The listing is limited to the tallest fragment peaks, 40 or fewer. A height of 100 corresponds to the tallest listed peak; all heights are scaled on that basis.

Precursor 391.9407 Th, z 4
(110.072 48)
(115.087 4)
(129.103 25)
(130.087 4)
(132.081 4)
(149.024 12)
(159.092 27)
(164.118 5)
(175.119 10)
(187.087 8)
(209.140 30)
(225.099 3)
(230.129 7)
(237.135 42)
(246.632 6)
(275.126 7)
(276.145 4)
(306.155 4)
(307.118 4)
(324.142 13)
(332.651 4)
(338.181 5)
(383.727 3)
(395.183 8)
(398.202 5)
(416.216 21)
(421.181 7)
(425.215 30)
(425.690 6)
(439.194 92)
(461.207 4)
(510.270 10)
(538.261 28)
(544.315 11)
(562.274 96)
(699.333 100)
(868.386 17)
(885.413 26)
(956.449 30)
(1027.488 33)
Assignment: HVSDVAAWHHSYR, probability 99%
Mods: none
Formula: C70H97N23O19
Theoretical neutral mass: 1563.7331 Da
Precursor mass error: +0.4 ppm
Share of listed intensity explained: 82%
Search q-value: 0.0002
Species: Sordaria macrospora
Observed mass: 1563.734 Da
Stretches of unproven order: H1-V2, S3-D4
Interpreted peaks: y1 at 175.119; y2 at 338.181; y3 at 425.215; y4 at 562.274; y5 at 699.333; y6 at 885.413; y7 at 956.449; y8 at 1027.488; b2 at 237.135; b4 at 439.194; b5 at 538.261; y6-17 at 868.386; b3-18 at 306.155; b4-18 at 421.181; a2 at 209.140; a5 at 510.270; int(HS) at 225.099; int(HH) at 275.126; int(AWH) at 395.183; int(WHH) at 461.207; imm H at 110.072; imm W at 159.092

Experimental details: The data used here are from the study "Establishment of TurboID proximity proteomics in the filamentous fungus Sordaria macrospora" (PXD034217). The sample is from Sordaria macrospora. The sample: material: mycelium; medium: Sordaria Westergaard's medium with 50 nM biotin and 40 mg/L arginine; time: 4 days growth; treatment: biotin boost 10 µM, 30 min; extract: biotin affinity purification (Strep-Tactin). Cleavage enzyme: trypsin. For these measurements the instrument was Q Exactive HF. Processing: isotope clusters collapsed and converted to charge 1; other peaks left as measured.